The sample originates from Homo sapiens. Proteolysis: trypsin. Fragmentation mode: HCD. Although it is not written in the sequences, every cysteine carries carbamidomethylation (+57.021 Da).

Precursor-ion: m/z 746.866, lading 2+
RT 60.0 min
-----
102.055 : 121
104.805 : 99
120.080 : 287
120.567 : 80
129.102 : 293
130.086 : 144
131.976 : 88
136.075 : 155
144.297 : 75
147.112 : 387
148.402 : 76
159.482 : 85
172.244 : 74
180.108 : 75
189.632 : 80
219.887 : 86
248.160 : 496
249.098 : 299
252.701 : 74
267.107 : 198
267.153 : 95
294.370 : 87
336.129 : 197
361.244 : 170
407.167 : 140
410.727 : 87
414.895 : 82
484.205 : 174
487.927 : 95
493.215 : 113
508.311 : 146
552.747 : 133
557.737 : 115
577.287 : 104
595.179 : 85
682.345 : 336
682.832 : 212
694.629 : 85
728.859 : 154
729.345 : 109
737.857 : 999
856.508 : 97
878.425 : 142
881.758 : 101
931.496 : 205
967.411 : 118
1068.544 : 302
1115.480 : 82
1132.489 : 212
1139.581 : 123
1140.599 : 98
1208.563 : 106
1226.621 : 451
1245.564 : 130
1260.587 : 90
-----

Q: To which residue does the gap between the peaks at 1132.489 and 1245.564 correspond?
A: The observed gap, 113.075, agrees with the residue mass of leucine or isoleucine (L/I), 113.084.

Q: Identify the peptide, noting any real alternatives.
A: (ac)-SHSAHFFEFLTK (99%)

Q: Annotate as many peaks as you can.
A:
a1: 102.06
F immonium: 120.08
y1-18: 129.10
y1-17: 130.09
y1: 147.11
y2: 248.16
b2-18: 249.10
b2: 267.11
b3-18: 336.13
y3: 361.24
b4-18: 407.17
b8-18^2: 484.21
b8^2: 493.22
y4: 508.31
b9-18^2: 557.74
y11^2: 682.35
precursor-18^2: 737.86
y7: 931.50
b8-18: 967.41
y8: 1068.54
b9: 1132.49
y9: 1139.58
y10: 1226.62
b10: 1245.56

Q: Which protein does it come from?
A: D-dopachrome decarboxylase (DDT, P30046), residues 76 to 87 (not unique: other genes encoding it, 1).